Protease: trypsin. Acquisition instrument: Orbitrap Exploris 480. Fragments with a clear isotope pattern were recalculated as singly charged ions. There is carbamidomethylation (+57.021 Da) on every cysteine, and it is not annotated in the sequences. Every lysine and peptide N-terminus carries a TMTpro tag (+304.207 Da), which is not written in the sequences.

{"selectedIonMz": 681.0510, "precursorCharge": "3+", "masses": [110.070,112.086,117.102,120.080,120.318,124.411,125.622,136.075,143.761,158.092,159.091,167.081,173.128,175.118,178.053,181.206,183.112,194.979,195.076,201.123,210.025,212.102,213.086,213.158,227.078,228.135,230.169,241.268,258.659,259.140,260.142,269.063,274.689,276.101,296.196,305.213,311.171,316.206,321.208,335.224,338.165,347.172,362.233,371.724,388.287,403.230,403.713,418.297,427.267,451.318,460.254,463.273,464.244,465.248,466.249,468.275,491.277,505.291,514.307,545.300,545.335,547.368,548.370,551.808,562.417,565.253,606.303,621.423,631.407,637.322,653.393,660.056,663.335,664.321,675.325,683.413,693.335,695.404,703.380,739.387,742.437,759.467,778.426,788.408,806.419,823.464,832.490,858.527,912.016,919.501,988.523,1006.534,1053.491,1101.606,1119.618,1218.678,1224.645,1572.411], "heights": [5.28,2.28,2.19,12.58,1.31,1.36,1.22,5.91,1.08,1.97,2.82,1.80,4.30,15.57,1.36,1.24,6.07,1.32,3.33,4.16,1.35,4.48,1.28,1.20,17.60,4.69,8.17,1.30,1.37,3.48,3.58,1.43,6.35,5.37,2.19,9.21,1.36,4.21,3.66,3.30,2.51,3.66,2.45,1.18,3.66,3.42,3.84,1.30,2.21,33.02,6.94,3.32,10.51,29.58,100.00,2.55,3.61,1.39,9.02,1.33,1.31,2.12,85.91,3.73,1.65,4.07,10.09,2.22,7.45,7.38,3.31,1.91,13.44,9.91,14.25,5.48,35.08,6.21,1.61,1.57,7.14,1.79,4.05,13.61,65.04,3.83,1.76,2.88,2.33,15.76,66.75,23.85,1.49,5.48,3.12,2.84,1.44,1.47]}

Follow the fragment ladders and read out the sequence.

The uncharged mass of the precursor at m/z 681.0510 (3+) is 2040.131 Da.

y fragments, read from the C-terminus, starting with one water and one proton (19.018):
y1 451.318: +432.300 = K(+304.21)
y2 548.370: +97.052 = P
y3 695.404: +147.034 = M(+15.99)
y4 823.464: +128.060 = Q
Beyond the last y ion, up to the whole peptide (MH+): 1217.67 = a gap, not read here

From a start of one proton (1.007), the b ions read from the N-terminal end:
b1 362.233: +361.226 = G with the terminal +304.21
b2 491.277: +129.044 = E
b3 606.303: +115.026 = D
b4 693.335: +87.032 = S
b5 806.419: +113.084 = L/I
b6 919.501: +113.082 = L/I
b7 1006.534: +87.033 = S
b8 1119.618: +113.084 = L/I
b9 1218.678: +99.060 = V

Result: GEDSLLSIVQM[Oxidation]PK, 2040.142 Da (calculated). The masses do not tell L from I, so that choice is not read from the ladders.

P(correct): 0.90
Peak identities:
ion	m/z
y1	451.318
y2	548.370
y2²⁺	274.689
y3	695.404
y4	823.464
b1	362.233
b2	491.277
b3	606.303
b4	693.335
b5	806.419
b6	919.501
b7	1006.534
b8	1119.618
b9	1218.678
y3-CH4SO	631.407
y4-CH4SO	759.467
y5-CH4SO	858.527
b4-H2O	675.325
b5-H2O	788.408
b7-H2O	988.523
b8-H2O	1101.606
a5	778.426
internal-SL-CO	173.128
internal-SL-H2O	183.112
internal-SL	201.123
internal-IV	213.158
internal-VQ	228.135
internal-QM[Oxidation]	276.101
cleaved tag	305.213